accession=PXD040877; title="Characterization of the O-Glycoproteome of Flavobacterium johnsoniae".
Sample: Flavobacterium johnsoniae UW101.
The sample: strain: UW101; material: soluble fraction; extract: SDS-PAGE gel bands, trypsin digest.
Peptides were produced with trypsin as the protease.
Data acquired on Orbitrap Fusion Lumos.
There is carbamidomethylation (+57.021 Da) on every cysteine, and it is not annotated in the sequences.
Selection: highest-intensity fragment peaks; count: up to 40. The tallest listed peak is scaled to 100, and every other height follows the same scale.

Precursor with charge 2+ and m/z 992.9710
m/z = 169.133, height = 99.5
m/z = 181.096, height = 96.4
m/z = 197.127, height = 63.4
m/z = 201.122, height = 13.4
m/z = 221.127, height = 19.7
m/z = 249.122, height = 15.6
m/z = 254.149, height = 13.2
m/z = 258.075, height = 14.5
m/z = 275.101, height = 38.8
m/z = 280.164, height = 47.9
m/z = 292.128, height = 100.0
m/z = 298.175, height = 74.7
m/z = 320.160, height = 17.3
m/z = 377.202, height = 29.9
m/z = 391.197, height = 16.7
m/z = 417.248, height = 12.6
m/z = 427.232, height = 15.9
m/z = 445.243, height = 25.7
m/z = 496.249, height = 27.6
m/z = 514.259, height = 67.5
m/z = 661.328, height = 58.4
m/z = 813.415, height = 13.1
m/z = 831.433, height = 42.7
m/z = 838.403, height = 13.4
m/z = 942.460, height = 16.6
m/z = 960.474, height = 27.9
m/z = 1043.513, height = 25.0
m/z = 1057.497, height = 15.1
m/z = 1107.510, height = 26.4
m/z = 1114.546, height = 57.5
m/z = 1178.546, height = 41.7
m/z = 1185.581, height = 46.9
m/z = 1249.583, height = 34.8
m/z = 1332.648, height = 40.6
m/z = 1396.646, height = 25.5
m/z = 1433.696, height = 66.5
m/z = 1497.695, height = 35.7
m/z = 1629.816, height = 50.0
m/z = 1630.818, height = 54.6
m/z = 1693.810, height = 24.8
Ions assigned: internal PV-CO (169.133) | internal PV (197.127) | internal VT (201.122) | internal TF-CO (221.127) | internal TF (249.122) | b2-NH3 (275.101) | internal PVT-H2O (280.164) | b2 (292.128) | internal PVT (298.175) | internal TFA (320.160) | y3 (377.202) | internal TFAA (391.197) | internal PVTF (445.243) | y4-H2O (496.249) | y4 (514.259) | y5 (661.328) | y7-H2O (813.415) | y7 (831.433) | y15-H2O++ (838.403) | y8-H2O (942.460) | y8 (960.474) | y9-CH4SO (1043.513) | y9 (1107.510) | y10-CH4SO (1114.546) | y10 (1178.546) | y11-CH4SO (1185.581) | y11 (1249.583) | y12-CH4SO (1332.648) | y12 (1396.646) | y13-CH4SO (1433.696) | y13 (1497.695) | y15-CH4SO (1629.816) | y15-CH4SO 13C (1630.818) | y15 (1693.810)
Match: YQPVTFAAM[+15.9949]EGIFHTEK (confidence 0.99)
Calculated mass: 1983.9400 Da
Precursor error: -6.3 ppm
Matched intensity: 89%
Bond coverage: 11 of 16
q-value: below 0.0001
Source protein: Cytochrome bd ubiquinol oxidase, subunit I (Fjoh_4879, A5FA90)
Species: Flavobacterium johnsoniae